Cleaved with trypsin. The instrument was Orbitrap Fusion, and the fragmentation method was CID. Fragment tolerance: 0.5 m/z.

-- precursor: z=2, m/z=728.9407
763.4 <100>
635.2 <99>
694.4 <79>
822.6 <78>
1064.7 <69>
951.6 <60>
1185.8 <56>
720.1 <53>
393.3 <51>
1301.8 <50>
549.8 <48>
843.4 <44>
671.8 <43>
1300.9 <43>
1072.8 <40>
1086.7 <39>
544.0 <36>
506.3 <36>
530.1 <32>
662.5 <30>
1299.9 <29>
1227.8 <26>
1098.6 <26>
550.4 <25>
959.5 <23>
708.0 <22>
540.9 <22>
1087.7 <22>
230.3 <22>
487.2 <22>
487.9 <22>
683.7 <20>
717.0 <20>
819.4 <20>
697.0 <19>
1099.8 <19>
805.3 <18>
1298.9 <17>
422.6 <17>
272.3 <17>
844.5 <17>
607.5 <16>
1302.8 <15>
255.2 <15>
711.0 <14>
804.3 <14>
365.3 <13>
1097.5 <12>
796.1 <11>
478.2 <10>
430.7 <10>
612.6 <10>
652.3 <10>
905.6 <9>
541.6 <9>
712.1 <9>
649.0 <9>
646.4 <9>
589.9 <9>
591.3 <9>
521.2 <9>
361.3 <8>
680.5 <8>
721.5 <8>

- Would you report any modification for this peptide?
  Modified: yes (a TMT 6/10/11-plex tag on the N-terminus).

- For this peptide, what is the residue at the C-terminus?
  Arginine, written R.

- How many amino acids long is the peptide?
  It contains 10 residues.

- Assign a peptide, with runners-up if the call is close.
  - (tmt)-YLEQPVLLPR: almost certain

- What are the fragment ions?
  255.2 = y2-NH3, 272.3 = y2, 365.3 = a1, 393.3 = b1, 478.2 = a2, 506.3 = b2, 607.5 = a3, 635.2 = b3, 694.4 = y6, 720.1 = p-H2O²⁺, 763.4 = b4, 822.6 = y7, 951.6 = y8, 959.5 = b6, 1064.7 = y9, 1072.8 = b7, 1185.8 = b8

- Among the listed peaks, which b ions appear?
  b1, b2, b3, b4, b6, b7 and b8.

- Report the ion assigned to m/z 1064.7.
  Identity of m/z 1064.7: y9 - the last 9 residues (LEQPVLLPR), charge 1+.

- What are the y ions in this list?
  y2, y6, y7, y8 and y9.

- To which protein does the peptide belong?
  Tubulin tyrosine ligase-related (PAPYR_2373, A0ABQ8UQ86), residues 850 to 859.